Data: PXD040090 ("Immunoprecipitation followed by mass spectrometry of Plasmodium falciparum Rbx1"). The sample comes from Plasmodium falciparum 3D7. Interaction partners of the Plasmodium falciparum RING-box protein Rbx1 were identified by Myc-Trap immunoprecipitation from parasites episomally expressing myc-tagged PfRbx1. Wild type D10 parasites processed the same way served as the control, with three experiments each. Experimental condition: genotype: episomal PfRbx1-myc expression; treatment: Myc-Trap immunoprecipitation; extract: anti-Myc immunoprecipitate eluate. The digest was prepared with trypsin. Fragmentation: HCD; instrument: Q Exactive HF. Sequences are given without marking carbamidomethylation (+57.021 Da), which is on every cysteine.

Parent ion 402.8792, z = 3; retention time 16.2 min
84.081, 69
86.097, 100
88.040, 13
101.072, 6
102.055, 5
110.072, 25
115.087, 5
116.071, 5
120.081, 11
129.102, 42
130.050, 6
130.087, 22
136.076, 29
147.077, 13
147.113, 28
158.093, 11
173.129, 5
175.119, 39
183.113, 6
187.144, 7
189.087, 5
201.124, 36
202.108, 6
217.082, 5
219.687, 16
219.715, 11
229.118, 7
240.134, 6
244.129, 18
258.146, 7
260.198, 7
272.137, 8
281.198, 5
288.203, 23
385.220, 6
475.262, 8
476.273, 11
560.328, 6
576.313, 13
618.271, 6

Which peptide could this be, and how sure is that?
KESASDIDTIK
Probability correct: 99%

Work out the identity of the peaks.
147.113 y1 | 260.198 y2 | 476.273 y4 | 258.146 b2 | 618.271 b6 | 129.102 y1-H2O | 130.087 y1-NH3 | 240.134 b2-H2O | 84.081 K-NH3 immonium | 86.097 L/I immonium | 88.040 D immonium | 102.055 E immonium

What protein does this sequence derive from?
Uncharacterized protein (PF3D7_0706500, C0H4L6), residues 648 to 658.

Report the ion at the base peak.
It is L/I immonium at m/z 86.097: the immonium ion of leucine or isoleucine.

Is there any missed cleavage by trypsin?
Yes, 1: after K1.